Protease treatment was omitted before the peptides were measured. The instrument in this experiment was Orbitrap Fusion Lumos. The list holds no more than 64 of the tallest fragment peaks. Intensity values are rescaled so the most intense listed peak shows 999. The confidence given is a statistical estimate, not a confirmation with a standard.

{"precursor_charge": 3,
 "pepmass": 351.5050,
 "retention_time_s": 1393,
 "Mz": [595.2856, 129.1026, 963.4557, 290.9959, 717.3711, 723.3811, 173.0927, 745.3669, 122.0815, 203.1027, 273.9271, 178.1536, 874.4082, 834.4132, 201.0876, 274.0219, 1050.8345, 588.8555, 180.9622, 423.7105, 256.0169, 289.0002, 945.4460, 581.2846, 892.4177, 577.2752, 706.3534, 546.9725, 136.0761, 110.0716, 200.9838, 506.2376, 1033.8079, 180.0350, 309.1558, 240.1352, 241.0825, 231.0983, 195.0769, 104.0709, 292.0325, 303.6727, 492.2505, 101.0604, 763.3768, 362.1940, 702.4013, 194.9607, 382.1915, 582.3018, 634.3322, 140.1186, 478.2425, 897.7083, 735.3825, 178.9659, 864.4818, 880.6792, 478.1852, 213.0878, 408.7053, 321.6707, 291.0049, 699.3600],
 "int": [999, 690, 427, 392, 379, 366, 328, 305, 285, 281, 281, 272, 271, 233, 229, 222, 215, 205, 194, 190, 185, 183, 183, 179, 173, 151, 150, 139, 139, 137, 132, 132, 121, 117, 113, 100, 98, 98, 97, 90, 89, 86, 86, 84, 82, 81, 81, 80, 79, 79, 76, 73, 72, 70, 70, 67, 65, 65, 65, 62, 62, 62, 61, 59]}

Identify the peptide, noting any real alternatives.
#1 AEEKGRYEA [near certain]

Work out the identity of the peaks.
136.0761 immonium Y; 173.0927 a2; 201.0876 b2; 362.1940 y6²⁺; 408.7053 b7-H2O²⁺; 506.2376 GRYE internal; 577.2752 y5-H2O; 595.2856 y5; 706.3534 y6-NH3; 723.3811 y6; 834.4132 b7; 945.4460 b8-H2O; 963.4557 b8

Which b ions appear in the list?
b2, b7 and b8.